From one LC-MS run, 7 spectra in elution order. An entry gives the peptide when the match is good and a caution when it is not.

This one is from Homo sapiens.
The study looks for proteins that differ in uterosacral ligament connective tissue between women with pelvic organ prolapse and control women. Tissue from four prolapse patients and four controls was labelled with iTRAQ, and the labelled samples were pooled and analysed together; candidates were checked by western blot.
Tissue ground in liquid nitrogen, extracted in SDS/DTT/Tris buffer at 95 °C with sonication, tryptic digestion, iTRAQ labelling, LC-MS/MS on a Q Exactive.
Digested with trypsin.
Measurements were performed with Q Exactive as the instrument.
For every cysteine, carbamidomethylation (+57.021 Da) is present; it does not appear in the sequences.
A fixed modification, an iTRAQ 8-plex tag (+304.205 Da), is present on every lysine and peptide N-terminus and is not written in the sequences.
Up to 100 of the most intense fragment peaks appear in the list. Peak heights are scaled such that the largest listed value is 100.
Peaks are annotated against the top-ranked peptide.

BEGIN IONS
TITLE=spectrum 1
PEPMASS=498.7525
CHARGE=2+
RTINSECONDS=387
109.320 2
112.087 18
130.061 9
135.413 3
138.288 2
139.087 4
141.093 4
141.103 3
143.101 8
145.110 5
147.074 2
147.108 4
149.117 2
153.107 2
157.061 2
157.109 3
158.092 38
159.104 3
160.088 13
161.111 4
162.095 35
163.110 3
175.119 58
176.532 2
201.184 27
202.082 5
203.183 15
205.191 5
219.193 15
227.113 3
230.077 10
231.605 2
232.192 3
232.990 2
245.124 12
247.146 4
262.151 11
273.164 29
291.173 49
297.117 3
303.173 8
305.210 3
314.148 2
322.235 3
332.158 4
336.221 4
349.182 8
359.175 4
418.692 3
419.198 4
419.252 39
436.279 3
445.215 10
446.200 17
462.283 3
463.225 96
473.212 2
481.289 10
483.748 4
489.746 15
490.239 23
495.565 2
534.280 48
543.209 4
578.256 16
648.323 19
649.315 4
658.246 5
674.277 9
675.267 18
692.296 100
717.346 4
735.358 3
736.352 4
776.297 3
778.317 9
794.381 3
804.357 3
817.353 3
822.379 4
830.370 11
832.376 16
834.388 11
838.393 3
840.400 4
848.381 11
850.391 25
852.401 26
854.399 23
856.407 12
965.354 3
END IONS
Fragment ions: -
Leading candidate: unassigned

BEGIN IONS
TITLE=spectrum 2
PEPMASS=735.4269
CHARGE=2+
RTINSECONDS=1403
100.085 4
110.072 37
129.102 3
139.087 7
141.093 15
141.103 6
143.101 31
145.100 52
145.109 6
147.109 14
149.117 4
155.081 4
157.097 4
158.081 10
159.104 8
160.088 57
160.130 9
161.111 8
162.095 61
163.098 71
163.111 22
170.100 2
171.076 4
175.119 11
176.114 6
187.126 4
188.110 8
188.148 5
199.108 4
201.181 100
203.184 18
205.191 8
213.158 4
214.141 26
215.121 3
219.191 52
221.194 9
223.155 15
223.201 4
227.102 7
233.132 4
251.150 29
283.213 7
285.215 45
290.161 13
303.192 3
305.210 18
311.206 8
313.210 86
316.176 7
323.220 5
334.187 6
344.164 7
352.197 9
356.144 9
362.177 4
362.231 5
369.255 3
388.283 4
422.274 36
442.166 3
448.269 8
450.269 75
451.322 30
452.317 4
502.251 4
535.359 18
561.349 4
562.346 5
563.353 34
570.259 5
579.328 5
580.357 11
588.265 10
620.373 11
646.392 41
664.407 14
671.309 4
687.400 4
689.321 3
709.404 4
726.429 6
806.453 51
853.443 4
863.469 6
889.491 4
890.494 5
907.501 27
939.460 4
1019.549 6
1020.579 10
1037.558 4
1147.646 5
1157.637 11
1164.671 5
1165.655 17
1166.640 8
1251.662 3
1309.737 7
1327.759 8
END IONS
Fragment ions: -
Leading candidate: no peptide assigned

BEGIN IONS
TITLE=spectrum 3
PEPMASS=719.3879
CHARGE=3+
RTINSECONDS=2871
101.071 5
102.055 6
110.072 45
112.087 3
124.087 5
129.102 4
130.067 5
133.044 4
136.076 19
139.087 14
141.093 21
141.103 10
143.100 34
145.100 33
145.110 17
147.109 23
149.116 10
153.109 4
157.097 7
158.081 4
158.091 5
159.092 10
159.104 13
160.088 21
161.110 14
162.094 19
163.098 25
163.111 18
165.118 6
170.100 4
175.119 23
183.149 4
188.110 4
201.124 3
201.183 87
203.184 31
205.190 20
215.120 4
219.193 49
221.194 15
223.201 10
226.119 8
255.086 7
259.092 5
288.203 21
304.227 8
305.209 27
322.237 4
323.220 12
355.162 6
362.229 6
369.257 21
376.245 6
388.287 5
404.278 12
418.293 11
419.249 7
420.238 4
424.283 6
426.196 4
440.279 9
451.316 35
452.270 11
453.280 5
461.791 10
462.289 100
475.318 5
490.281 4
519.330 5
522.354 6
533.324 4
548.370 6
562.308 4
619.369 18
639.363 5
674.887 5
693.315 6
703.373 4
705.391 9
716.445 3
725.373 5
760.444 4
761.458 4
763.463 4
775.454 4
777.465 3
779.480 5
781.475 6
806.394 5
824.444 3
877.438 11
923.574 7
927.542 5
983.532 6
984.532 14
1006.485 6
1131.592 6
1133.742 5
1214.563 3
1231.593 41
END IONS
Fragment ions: -
Leading candidate: unidentified

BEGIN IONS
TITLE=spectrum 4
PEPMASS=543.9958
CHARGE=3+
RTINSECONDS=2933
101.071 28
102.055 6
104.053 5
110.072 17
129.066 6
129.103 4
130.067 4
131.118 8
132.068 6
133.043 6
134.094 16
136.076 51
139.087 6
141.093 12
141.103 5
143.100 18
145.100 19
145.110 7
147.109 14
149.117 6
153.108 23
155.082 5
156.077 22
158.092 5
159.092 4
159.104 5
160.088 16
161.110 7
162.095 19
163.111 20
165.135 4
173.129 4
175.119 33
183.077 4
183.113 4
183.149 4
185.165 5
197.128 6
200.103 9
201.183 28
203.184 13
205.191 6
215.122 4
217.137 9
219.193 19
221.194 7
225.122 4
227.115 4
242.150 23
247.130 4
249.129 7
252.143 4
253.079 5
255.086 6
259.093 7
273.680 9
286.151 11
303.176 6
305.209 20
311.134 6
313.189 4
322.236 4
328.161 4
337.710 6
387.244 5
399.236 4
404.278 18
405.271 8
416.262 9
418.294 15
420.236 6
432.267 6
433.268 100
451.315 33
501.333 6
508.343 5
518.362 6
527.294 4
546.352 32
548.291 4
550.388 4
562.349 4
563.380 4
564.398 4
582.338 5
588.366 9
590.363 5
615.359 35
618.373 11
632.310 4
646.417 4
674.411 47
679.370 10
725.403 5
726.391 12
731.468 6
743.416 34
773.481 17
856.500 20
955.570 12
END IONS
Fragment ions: y1 +R = 175.119; y2 +Q = 303.176; y3 +L = 416.262; y5 +AQ = 615.359; y6 +Q = 743.416; y7 +L = 856.500; y8 +V = 955.570; b1 +Q = 433.268; b2 +I = 546.352; b3 +Q = 674.411; b4 +V = 773.481; y1-NH3 = 158.092; y2-NH3 = 286.151; y3-NH3 = 399.236; y4-NH3 = 527.294; y6-NH3 = 726.391; y7-NH3++ = 420.236; a1 = 405.271; a2 = 518.362; a3 = 646.417; internal LQA = 313.189; internal QAQ = 328.161; imm Q = 101.071
Leading candidate: QIQVLQAQLQR with an M+1 precursor
Est. probability: 90%
Other possibilities: none

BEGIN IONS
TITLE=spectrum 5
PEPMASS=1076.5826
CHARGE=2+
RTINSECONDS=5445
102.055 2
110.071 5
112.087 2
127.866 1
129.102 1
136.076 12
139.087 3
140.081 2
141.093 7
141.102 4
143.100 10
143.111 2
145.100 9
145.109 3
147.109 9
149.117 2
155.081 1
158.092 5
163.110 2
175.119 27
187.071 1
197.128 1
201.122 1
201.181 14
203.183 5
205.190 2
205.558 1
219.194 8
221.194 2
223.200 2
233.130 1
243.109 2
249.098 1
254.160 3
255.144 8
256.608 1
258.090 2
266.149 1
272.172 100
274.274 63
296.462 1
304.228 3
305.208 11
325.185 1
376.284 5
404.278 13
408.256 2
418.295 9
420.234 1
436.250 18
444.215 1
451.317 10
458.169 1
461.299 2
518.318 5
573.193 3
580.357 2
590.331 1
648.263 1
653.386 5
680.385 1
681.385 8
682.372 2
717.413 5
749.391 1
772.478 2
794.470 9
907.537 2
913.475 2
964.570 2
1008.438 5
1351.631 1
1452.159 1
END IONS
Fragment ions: y1 +R = 175.119; y2 +P = 272.172; y4 +GD = 444.215; b1 +V = 404.278; b2 +G = 461.299; b3 +G = 518.318; b4 +Y = 681.385; b5 +I = 794.470; b6 +L = 907.537; b7 +G = 964.570; y1-NH3 = 158.092; y2-H2O = 254.160; y2-NH3 = 255.144; a1 = 376.284; a4 = 653.386; internal GE = 187.071; imm E = 102.055; imm R-NH3 = 112.087; imm Y = 136.076; whole tag = 305.208
Leading candidate: VGGYILGEFGNLIAGDPR
Est. probability: 90%
Other possibilities: none

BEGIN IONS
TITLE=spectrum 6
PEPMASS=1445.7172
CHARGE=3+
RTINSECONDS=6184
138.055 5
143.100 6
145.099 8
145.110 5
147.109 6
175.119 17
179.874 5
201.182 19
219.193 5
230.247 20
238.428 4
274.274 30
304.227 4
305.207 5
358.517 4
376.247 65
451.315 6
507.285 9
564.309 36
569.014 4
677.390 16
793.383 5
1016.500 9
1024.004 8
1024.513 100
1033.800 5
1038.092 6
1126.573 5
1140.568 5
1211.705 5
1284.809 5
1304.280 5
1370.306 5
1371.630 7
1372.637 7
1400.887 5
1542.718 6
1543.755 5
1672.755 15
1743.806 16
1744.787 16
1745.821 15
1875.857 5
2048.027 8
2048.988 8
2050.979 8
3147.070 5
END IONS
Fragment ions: -
Leading candidate: unassigned

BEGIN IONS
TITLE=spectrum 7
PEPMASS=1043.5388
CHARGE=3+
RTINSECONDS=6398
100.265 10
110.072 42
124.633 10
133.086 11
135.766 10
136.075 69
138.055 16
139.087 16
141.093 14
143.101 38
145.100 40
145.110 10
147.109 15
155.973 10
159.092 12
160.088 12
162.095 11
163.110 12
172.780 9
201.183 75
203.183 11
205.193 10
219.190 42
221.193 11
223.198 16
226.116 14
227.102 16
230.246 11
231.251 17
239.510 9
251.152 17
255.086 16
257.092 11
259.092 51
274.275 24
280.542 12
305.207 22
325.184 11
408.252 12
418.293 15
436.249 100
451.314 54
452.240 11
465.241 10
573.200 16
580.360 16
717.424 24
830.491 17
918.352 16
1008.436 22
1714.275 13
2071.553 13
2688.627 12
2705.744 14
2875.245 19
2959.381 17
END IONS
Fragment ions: -
Leading candidate: not identified